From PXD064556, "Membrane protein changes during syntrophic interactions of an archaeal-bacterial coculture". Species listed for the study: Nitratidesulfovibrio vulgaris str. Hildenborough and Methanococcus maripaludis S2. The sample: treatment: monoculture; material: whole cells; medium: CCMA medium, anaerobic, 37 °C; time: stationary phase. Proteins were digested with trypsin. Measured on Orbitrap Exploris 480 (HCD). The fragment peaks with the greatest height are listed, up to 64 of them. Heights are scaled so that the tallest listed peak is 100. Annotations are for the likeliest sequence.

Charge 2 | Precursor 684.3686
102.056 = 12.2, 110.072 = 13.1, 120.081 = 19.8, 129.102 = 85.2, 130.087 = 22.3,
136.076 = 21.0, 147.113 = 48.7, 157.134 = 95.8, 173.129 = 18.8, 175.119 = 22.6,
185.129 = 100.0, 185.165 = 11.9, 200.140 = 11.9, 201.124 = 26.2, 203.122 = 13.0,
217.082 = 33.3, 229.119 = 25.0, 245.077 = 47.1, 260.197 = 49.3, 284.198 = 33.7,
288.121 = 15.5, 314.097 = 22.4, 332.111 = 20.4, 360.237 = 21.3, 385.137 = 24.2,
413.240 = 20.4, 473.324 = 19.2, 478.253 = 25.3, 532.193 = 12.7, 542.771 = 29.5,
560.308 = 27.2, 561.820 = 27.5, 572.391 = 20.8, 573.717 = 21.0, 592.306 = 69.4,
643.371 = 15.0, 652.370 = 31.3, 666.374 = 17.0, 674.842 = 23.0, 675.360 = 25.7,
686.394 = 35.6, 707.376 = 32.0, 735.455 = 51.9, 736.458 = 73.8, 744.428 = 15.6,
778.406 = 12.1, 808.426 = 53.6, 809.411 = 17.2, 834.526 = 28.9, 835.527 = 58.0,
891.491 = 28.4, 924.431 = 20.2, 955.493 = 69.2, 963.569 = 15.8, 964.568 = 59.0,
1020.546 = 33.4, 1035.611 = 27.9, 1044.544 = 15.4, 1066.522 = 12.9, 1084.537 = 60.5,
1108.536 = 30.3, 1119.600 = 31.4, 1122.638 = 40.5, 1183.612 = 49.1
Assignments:
147.113 → y1+ +K
260.197 → y2+ +L
707.376 → y6+
808.426 → y7+ +T
955.493 → y8+ +F
478.253 → y8++
1084.537 → y9+ +E
542.771 → y9++
1183.612 → y10+ +V
592.306 → y10++
185.129 → b2+ +AI
284.198 → b3+ +V
413.240 → b4+ +E
560.308 → b5+ +F
1108.536 → b10+
129.102 → y1-H2O+
130.087 → y1-NH3+
744.428 → y7-CH4SO+
891.491 → y8-CH4SO+
1066.522 → y9-H2O+
1119.600 → y10-CH4SO+
1044.544 → b10-CH4SO+
157.134 → a2+
652.370 → parent-CH4SO++
675.360 → parent-H2O++
201.124 → internal VE-CO
229.119 → internal VE
102.056 → immonium E
120.081 → immonium F
Suggested sequence: AIVEFTGKM[+15.9949]DLK [almost certain]
Modifications: oxidation on M9
Formula: C61H102N14O19S
Calculated mass: 1366.7166 Da
Error: +4.4 ppm
Backbone bonds with an ion: 7 of 11
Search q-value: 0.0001
Protein's organism: Methanococcus maripaludis
Residues the ladder does not order: A1-I2, G7-D10